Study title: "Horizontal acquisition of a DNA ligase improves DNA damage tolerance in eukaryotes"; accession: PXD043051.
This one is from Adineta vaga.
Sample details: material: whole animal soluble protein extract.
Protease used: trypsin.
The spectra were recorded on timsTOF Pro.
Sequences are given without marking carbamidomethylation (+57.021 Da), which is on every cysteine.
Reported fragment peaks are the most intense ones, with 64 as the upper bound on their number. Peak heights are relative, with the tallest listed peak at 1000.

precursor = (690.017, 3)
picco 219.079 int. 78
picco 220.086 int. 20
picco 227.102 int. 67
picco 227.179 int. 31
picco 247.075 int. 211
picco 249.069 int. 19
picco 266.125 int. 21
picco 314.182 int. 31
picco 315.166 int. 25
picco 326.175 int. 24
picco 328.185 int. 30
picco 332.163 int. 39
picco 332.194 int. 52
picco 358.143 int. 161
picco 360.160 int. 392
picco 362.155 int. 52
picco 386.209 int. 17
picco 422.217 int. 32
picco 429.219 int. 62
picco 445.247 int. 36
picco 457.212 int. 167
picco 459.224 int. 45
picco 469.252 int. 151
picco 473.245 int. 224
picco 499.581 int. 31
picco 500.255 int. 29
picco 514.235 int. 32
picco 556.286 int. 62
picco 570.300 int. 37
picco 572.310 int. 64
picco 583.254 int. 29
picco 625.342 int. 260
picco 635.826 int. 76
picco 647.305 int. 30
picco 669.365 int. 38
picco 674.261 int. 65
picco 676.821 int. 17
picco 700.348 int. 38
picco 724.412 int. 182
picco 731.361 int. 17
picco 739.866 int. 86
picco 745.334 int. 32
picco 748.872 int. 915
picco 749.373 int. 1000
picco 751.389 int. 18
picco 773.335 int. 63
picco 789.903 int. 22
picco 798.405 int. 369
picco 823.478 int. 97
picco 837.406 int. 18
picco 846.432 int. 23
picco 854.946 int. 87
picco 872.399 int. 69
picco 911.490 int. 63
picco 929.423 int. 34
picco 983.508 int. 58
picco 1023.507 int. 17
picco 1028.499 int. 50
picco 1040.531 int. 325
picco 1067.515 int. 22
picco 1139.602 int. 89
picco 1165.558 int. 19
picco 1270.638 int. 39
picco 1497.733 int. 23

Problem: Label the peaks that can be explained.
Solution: 332.194 [y(3)]; 469.252 [y(4)]; 625.342 [y(6)]; 724.412 [y(7)]; 823.478 [y(8)]; 983.508 [y(9)]; 1040.531 [y(10)]; 1139.602 [y(11)]; 570.300 [y(11)^2+]; 1270.638 [y(12)]; 635.826 [y(12)^2+]; 700.348 [y(13)^2+]; 748.872 [y(14)^2+]; 854.946 [y(16)^2+]; 911.490 [y(17)^2+]; 247.075 [b(2)]; 360.160 [b(3)]; 473.245 [b(4)]; 572.310 [b(5)]; 669.365 [b(6)]; 798.405 [b(7)]; 314.182 [y(3)-H2O]; 315.166 [y(3)-NH3]; 1023.507 [y(10)-NH3]; 739.866 [y(14)-H2O^2+]; 846.432 [y(16)-NH3^2+]; 1067.515 [b(10)-H2O]; 219.079 [a(2)]; 332.163 [a(3)]; 445.247 [a(4)]; 227.102 [internal PE]; 266.125 [internal HQ]; 358.143 [internal PEM]; 422.217 [internal GVHQ]; 457.212 [internal VPEM]; 514.235 [internal PEMVG]; 674.261 [internal PEMVGC]; 749.373 [y(14)^2+ isotope]

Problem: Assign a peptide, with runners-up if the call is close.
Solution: {"DMIIVPEMVGCVVGVHQGK": 0.99}

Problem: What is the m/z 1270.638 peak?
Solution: m/z 1270.638 is labelled y(12), which refers to the last 12 residues (MVGCVVGVHQGK), charge 1+.

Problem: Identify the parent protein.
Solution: Guanine nucleotide-binding protein subunit alpha (IZO911_LOCUS14429, A0A814CHG9, Adineta steineri), residues 447 to 465 (other genes whose proteins hold it: 3).